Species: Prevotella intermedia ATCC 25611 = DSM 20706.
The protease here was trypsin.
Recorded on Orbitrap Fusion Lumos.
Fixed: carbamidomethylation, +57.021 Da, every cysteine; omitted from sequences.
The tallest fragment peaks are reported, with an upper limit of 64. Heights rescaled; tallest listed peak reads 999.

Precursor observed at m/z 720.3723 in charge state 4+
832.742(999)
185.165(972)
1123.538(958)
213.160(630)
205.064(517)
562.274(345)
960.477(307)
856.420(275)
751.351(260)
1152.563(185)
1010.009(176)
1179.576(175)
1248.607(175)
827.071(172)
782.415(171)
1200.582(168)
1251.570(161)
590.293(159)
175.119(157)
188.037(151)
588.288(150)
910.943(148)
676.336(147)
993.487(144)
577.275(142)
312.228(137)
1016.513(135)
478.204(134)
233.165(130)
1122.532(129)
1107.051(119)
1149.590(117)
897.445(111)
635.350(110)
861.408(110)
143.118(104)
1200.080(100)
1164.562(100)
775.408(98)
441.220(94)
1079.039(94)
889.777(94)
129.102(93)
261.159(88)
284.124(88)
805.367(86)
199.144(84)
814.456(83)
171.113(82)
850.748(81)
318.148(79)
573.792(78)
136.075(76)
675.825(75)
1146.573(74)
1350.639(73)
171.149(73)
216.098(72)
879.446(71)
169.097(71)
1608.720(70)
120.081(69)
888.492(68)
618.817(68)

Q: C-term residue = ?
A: R = arginine.

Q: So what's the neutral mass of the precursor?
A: Taking the proton mass 1.00728 off the m/z and then multiplying by 4 gives 2877.460 Da.

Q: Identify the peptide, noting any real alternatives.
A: IVVAPADGHVVVIEEVEENKYFHER
ID confidence: 0.99

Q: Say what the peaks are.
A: y(1) 175.119, y(3) 441.220, y(4) 588.288, y(5) 751.351, y(6) 879.446, y(7) 993.487, y(8) 1122.532, y(9) 1251.570, y(10) 1350.639, y(10)++ 675.825, y(12) 1608.720, y(13)++ 861.408, y(14)++ 910.943, y(15)++ 960.477, y(16)++ 1010.009, y(18)++ 1107.051, y(19)++ 1164.562, y(20)++ 1200.080, y(21)++ 1248.607, y(21)+++ 832.742, y(22)+++ 856.420, b(2) 213.160, b(3) 312.228, b(16)++ 814.456, a(2) 185.165, internal VA-CO 143.118, internal AP 169.097, internal VA 171.113, internal VV-CO 171.149, internal VV 199.144, internal PAD 284.124, internal PADGH 478.204, internal PADGHV 577.275, imm. F 120.081, imm. Y 136.075, y(20)++ isotope 1200.582
Probable co-eluting peptide: GM[Oxidation]IPEDFPYTVR (2+, m/z 720.84): b(2) 205.064, b(3) 318.148, y(5) 635.350, y(6) 782.415, y(7) 897.445, y(9) 1123.538